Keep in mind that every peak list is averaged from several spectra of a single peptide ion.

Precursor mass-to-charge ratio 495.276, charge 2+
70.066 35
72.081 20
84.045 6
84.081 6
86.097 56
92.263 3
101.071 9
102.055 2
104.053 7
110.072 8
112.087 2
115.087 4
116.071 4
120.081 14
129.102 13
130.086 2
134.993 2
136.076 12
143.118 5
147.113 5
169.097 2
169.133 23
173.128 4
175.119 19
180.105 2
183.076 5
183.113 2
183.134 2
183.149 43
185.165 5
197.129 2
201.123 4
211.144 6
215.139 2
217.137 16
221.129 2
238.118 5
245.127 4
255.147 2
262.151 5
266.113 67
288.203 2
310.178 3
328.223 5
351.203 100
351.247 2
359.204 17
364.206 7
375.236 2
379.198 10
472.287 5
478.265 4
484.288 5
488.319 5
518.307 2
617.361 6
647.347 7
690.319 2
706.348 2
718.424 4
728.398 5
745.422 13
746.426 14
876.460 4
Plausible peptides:
#1 LMQELLSR, very high
Modifications: none
Chemical formula: C42H76N12O13S
Explained intensity: 25%
From protein: Uncharacterized protein YjcZ (yjcZ, P39267)
Organism: Escherichia coli
Order taken from the database: none
Fragment annotation: 175.119 [y1] | 262.151 [y2] | 375.236 [y3] | 488.319 [y4] | 617.361 [y5] | 745.422 [y6] | 876.460 [y7] | 728.398 [b6] | 364.206 [y6-18(2+)] | 217.137 [a2] | 84.045 [imm. E-18] | 86.097 [imm. L/I] | 101.071 [imm. Q] | 102.055 [imm. E] | 104.053 [imm. M] | 112.087 [imm. R-17]

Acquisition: The sample was sourced from Escherichia coli. The data were collected using HCD fragmentation.